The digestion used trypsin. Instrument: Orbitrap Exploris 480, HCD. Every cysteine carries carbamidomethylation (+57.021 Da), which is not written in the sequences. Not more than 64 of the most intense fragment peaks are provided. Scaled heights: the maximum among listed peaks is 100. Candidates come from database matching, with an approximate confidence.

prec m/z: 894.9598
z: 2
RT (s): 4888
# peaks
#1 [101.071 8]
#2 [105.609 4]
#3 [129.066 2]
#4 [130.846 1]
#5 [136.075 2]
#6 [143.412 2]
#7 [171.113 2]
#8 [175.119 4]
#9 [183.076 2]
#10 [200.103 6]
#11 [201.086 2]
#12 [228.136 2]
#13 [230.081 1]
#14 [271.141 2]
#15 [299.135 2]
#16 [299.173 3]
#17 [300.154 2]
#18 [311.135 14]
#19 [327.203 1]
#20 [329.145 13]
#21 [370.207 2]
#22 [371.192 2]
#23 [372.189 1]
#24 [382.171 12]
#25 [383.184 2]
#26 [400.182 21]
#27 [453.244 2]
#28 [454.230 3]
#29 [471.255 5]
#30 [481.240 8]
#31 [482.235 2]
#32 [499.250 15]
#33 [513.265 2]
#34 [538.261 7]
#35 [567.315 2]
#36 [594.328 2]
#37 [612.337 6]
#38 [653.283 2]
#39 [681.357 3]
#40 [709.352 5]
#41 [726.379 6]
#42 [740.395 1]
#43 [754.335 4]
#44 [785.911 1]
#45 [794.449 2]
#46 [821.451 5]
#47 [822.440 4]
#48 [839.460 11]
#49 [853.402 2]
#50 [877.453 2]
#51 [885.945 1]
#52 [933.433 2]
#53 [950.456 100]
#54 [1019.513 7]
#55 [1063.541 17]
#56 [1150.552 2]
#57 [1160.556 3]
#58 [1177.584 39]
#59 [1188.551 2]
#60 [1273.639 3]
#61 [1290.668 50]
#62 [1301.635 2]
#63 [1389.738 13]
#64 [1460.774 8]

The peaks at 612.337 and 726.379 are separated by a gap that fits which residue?
The two peaks differ by 114.042; this matches asparagine (N), residue mass 114.043.

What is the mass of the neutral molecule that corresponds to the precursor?
Subtract 1.00728 from the m/z and multiply the result by 2: 1787.905 Da.

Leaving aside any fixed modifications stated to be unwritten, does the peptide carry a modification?
No, none to report.

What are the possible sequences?
EAQAVLNIPVTDAYER [0.99]

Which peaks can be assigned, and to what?
101.071 is imm Q, 136.075 is imm Y, 171.113 is AV internal, 175.119 is y1, 183.076 is b2-18, 200.103 is AQ internal, 201.086 is b2, 228.136 is LN internal, 271.141 is AQA internal, 299.173 is QAV internal, 311.135 is b3-18, 327.203 is VLN internal, 329.145 is b3, 370.207 is AQAV internal, 372.189 is a4, 382.171 is b4-18, 400.182 is b4, 471.255 is a5, 481.240 is b5-18, 499.250 is b5, 538.261 is y4, 594.328 is b6-18, 612.337 is b6, 653.283 is y5, 709.352 is b7-17, 726.379 is b7, 754.335 is y6, 785.911 is y14-18^2, 821.451 is b8-18, 822.440 is b8-17, 839.460 is b8, 853.402 is y7, 885.945 is p-18^2, 933.433 is y8-17, 950.456 is y8, 1063.541 is y9, 1160.556 is y10-17, 1177.584 is y10, 1273.639 is y11-17, 1290.668 is y11, 1389.738 is y12, 1460.774 is y13

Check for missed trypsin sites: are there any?
None were missed.

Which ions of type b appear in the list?
b2, b3, b4, b5, b6, b7 and b8.